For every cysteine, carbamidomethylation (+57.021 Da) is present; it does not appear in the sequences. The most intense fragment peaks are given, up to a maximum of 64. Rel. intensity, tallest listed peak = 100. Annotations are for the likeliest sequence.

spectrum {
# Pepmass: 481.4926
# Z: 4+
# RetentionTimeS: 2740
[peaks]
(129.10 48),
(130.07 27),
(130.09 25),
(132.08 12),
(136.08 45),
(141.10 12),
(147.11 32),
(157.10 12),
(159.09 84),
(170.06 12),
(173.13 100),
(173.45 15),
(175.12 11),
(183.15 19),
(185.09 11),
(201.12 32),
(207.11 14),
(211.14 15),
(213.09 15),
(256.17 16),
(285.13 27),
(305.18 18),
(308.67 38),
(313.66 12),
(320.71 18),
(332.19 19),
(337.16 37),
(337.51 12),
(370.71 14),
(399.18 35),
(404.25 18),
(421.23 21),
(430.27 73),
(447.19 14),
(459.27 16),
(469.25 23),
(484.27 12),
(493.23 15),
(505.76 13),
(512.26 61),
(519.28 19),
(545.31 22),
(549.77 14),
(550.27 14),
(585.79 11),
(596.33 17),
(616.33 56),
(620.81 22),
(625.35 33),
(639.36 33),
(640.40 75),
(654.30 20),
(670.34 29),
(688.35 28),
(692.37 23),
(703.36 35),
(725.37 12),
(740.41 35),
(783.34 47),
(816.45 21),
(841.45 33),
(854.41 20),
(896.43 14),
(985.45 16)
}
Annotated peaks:
mz,ion
147.11,y1
332.19,y3
469.25,y4
639.36,y6
740.41,y7
370.71,y7^2
841.45,y8
421.23,y8^2
337.16,b3
654.30,b6
783.34,b7
896.43,b8
550.27,b15^3
129.10,y1-H2O
130.09,y1-NH3
505.76,y9-NH3^2
447.19,int(PGYE)
136.08,imm. Y
159.09,imm. W
Sequence: AQHPGYELWTTGIHGQK
Posterior probability: 0.99
Modified residues: none
Mass error: -1.1 ppm
Share of listed intensity explained: 34%
Backbone bonds with an ion: 11 of 16
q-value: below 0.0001
Source protein: nitrite reductase (cytochrome; ammonia-forming) (nrfA, A0AA86AM55)
Location: 275-291
Precursor neutral mass: 1921.941 Da
Order not fixed by the main ion series: A1-H3, P4-Y6, G12-I13
Likely co-fragmented peptide: FHNIILSPDVSAK, 3+, precursor 480.93. Ions: b2 285.13, y3 305.18, b3 399.18, y4 404.25, b4 512.26, y5 519.28, y6 616.33, b5 625.35, y7 703.36, y8 816.45

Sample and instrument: Species in the dataset: Sulfurospirillum multivorans and Sulfurospirillum cavolei NBRC 109482. Sample details: material: cells; extract: crude extract, short SDS gel cleanup. Proteins were subjected to digestion with trypsin. Instrument used: Orbitrap Fusion. Fragmentation used: HCD.